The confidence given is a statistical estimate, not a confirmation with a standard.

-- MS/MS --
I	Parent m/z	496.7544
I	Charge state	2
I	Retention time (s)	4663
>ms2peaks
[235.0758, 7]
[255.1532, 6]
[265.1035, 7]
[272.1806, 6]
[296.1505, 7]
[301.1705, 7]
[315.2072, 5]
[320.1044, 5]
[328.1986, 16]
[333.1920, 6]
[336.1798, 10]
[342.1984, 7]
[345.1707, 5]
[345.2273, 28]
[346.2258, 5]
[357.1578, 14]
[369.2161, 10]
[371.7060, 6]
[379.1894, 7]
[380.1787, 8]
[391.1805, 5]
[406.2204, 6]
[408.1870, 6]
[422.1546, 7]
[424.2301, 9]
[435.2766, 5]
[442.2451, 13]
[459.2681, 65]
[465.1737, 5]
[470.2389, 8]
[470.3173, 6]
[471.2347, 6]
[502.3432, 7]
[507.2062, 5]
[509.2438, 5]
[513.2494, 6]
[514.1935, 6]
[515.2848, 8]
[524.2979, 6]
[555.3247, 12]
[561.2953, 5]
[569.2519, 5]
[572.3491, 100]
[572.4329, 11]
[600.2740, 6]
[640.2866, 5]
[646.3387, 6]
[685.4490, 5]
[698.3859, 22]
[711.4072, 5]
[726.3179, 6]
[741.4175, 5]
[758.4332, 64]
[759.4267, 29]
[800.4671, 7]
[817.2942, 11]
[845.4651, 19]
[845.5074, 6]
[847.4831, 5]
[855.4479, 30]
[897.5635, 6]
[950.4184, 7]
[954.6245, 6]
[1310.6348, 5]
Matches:
* M(ox)SWINGIR (prob. 99%)
Formula: C43H69N13O12S | Error: +3.3 ppm | Explained intensity: 47% | Cleavages seen: 5 of 7 | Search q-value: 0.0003 | Protein's organism: Homo sapiens | Specificity: one end was not made by the enzyme | Order not fixed by the main ion series: G6-R8
Fragment assignments:
- 345.2273: y3
- 459.2681: y4
- 572.3491: y5
- 758.4332: y6
- 845.4651: y7
- 235.0758: b2
- 328.1986: y3-NH3
- 442.2451: y4-NH3
- 555.3247: y5-NH3
- 357.1578: b3-CH4SO
- 470.2389: b4-CH4SO
- 471.2347: internal WING

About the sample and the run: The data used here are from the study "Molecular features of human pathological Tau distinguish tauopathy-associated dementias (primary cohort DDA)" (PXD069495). Sample origin: Homo sapiens. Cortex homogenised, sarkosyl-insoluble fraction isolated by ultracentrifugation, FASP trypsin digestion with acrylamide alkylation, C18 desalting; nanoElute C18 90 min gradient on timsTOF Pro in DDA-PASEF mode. The sample: material: cerebral cortex; clinical group: chronic traumatic encephalopathy; extract: sarkosyl-insoluble fraction. Peptides were generated by digestion with trypsin. For these measurements the instrument was timsTOF Pro.